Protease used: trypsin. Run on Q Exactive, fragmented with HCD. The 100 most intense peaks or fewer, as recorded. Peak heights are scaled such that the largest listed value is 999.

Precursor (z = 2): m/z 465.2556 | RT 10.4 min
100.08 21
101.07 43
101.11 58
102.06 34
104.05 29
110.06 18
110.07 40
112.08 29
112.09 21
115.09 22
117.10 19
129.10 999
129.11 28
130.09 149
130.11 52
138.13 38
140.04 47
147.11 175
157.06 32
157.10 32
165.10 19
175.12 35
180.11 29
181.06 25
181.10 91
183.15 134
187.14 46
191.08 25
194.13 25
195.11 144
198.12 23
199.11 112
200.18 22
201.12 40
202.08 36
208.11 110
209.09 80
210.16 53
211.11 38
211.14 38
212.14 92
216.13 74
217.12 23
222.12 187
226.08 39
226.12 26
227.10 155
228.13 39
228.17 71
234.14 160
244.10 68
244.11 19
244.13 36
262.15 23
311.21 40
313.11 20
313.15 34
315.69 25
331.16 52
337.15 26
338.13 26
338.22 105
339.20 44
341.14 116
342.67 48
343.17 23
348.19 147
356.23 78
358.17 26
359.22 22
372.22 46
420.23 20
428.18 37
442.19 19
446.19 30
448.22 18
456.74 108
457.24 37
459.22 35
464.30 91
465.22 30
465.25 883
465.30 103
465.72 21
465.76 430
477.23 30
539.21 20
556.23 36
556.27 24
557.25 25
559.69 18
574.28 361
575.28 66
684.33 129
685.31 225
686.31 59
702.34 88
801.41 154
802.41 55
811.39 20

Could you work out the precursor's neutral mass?
M = (m/z − 1.00728) × 2 = 928.497 Da.

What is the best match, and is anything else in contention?
KVQPENSK (0.99)

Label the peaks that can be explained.
101.07 is Imm-Q; 101.11 is a1; 102.06 is Imm-E; 129.10 is y1-H2O; 130.09 is y1-NH3; 130.11 is y1-H2O M+1; 147.11 is y1; 200.18 is a2; 210.16 is b2-H2O; 211.14 is b2-NH3; 216.13 is y2-H2O; 217.12 is y2-NH3; 228.17 is b2; 234.14 is y2; 331.16 is y3-NH3; 338.22 is b3-H2O; 339.20 is b3-NH3; 341.14 is internal PEN; 342.67 is y6-H2O²⁺; 343.17 is y6-H2O²⁺ M+1; 348.19 is y3; 356.23 is b3; 428.18 is internal PENS; 456.74 is parent-NH3²⁺; 457.24 is parent-NH3²⁺ M+1; 459.22 is y4-H2O; 465.25 is parent²⁺; 465.76 is parent²⁺ M+1; 477.23 is y4; 556.27 is y5-H2O; 557.25 is y5-NH3; 574.28 is y5; 575.28 is y5 M+1; 684.33 is y6-H2O; 685.31 is y6-NH3; 686.31 is y6-NH3 M+1; 702.34 is y6; 801.41 is y7; 802.41 is y7 M+1

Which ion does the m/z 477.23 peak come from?
The identity of the m/z 477.23 peak is y4: the last 4 residues (ENSK), charge 1+.

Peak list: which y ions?
y1, y2, y3, y4, y5, y6 and y7.

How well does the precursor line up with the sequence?
The error is -1.2 ppm, given a calculated m/z of 465.2562.